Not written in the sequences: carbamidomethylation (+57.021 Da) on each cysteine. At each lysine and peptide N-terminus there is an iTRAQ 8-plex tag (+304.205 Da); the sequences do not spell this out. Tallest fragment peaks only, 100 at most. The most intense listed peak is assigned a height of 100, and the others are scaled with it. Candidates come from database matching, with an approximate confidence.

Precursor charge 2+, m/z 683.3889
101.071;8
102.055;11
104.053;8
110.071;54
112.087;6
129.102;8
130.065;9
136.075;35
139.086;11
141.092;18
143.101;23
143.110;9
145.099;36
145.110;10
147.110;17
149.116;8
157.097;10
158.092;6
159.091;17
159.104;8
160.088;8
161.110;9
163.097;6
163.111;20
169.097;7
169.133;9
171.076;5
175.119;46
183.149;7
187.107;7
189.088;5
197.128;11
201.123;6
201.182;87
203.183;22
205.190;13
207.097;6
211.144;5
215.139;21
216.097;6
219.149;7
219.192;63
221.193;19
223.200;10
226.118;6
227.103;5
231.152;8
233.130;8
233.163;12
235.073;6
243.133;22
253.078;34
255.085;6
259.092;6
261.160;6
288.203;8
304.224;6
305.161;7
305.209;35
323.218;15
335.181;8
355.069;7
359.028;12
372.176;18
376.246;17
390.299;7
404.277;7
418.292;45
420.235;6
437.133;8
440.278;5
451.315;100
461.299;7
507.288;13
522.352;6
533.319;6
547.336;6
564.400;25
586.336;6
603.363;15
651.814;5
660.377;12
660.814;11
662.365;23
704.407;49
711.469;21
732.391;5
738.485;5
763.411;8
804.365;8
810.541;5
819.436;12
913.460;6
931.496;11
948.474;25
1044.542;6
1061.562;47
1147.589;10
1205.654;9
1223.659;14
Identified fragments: 175.119 y1+; 603.363 y5+; 704.407 y6+; 819.436 y7+; 948.474 y8+; 418.292 b1+; 547.336 b2+; 662.365 b3+; 763.411 b4+; 931.496 b6+; 158.092 y1-NH3+; 305.161 y2-NH3+; 586.336 y5-NH3+; 390.299 a1+; 102.055 immonium E; 112.087 immonium R-NH3
Potential peptides:
* IEDTPAIFR - near certain
PTMs: only the fixed ones
Explained intensity: 19%
Bonds covered: 6 of 8
Protein match: Nucleoplasmin isoform 1-like protein (C7M84_008446, A0A423T9I4)
Protein positions: 93-101
Cleavage: one end was not made by the enzyme
Order not fixed by the main ion series: P5-A6, I7-F8

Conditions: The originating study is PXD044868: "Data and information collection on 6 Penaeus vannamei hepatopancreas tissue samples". The sample was sourced from Penaeus vannamei. Conditions of this sample: material: hepatopancreas; treatment: white spot syndrome virus infection; time: 12 h post infection. Cleavage enzyme: trypsin. Acquired on Q Exactive HF.